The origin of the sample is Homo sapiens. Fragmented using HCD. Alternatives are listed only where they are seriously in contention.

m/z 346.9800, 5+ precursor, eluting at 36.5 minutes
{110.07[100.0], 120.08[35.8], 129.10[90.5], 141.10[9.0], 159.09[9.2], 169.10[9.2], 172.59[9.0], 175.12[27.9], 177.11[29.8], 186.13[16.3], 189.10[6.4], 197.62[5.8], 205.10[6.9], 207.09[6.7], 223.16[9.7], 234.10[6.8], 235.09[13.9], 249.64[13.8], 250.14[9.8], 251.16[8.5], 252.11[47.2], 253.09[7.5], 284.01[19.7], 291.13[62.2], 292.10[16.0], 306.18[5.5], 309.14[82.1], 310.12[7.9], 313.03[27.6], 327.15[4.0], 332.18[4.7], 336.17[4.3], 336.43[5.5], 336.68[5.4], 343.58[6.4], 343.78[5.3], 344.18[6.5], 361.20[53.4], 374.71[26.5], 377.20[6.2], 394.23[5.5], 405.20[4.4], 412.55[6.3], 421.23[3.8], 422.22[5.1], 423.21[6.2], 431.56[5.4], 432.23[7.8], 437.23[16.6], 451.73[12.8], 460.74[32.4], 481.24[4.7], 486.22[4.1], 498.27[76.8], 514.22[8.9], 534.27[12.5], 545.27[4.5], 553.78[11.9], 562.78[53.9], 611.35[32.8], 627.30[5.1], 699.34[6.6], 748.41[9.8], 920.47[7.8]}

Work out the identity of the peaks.
110.07 is Imm-H; 120.08 is Imm-F; 159.09 is Imm-W; 172.59 is y2-17^2+; 175.12 is y1; 177.11 is GF-28 internal; 186.13 is GK internal; 205.10 is GF internal; 223.16 is HI-28 internal; 234.10 is b2-18; 235.09 is b2-17; 249.64 is y3^2+; 250.14 is y5^3+; 251.16 is HI internal; 252.11 is b2; 291.13 is b3-18; 306.18 is y4^2+; 309.14 is b3; 310.12 is GDH internal; 343.58 is parent-17^5+; 343.78 is parent-17^5+ 13C; 344.18 is y2-17; 361.20 is y2; 374.71 is y5^2+; 394.23 is a4; 405.20 is b4-17; 422.22 is b4; 432.23 is y6^2+; 437.23 is y11^3+; 451.73 is y7-18^2+; 460.74 is y7^2+; 481.24 is y3-17; 498.27 is y3; 534.27 is y8^2+; 553.78 is y9-18^2+; 562.78 is y9^2+; 611.35 is y4; 748.41 is y5; 920.47 is y7

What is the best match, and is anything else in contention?
  HNGLGKGFGDHIHWR, secure, 99%

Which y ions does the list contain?
y1, y2, y3, y4, y5, y6, y7, y8, y9 and y11.

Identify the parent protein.
Thioredoxin domain-containing protein 12 (TXNDC12, O95881), residues 27 to 41.

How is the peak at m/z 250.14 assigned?
You are looking at y5^3+ at m/z 250.14, which corresponds to the last 5 residues (HIHWR), charge 3+.